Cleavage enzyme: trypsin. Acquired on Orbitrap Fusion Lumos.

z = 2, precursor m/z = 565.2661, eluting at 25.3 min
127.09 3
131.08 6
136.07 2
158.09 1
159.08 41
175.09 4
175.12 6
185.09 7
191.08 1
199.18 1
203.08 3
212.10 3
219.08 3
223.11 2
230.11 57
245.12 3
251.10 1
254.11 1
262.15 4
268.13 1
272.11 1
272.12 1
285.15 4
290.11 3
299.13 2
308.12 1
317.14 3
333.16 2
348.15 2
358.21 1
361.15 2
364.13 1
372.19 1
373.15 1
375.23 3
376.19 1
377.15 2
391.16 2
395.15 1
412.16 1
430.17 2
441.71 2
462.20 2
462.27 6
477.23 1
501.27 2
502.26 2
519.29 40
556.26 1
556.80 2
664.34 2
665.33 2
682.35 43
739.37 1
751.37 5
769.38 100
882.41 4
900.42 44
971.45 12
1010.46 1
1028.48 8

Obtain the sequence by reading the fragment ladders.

From precursor m/z 565.2661 and charge 2+, the neutral mass comes to 1128.518 Da.

The y-ion series, read from the C-terminus, with a start of 19.018 (water plus a proton):
y1 175.12: +156.10 = R
y2 262.15: +87.03 = S
y3 375.23: +113.08 = L/I
y4 462.27: +87.04 = S
y5 519.29: +57.02 = G
y6 682.35: +163.06 = Y
y7 769.38: +87.03 = S
y8 900.42: +131.04 = M
y9 971.45: +71.03 = A
y10 1028.48: +57.03 = G
Difference between MH+ and the last y ion: 101.04 = T

For the b series, read from the N-terminus and start from a proton (1.007):
b2 159.08: +158.07 = a gap consistent with A + S, or G + T
b3 230.11: +71.03 = A
b4 361.15: +131.04 = M

Peptide: TGAMSYGSISR | calculated mass: 1128.523 Da. The steps do not tell L from I, so the letters chosen there are not shown by the ladders.

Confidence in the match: very high
Explained peaks:
769.38: y7
230.11: b3
900.42: y8
682.35: y6
159.08: b2
519.29: y5
971.45: y9
1028.48: y10
462.27: y4
131.08: a2
175.12: y1
751.37: y7-H2O
175.09: internal-AM-CO
882.41: y8-H2O
262.15: y2
203.08: internal-AM
219.08: internal-MS
375.23: y3
290.11: internal-AMS
245.12: y2-NH3
212.10: b3-H2O
136.07: Imm-Y
430.17: b5-H2O
361.15: b4
441.71: y8-H2O(2+)
223.11: internal-SY-CO
501.27: y5-H2O
502.26: y5-NH3
333.16: a4
664.34: y6-H2O
191.08: internal-MS-CO
376.19: y7-H2O(2+)
395.15: internal-SYGS
251.10: internal-SY
158.09: y1-NH3
272.11: internal-AMS-H2O
1010.46: y10-H2O
477.23: y9-H2O(2+)
358.21: y3-NH3
556.26: precursor-H2O(2+)
308.12: internal-SYG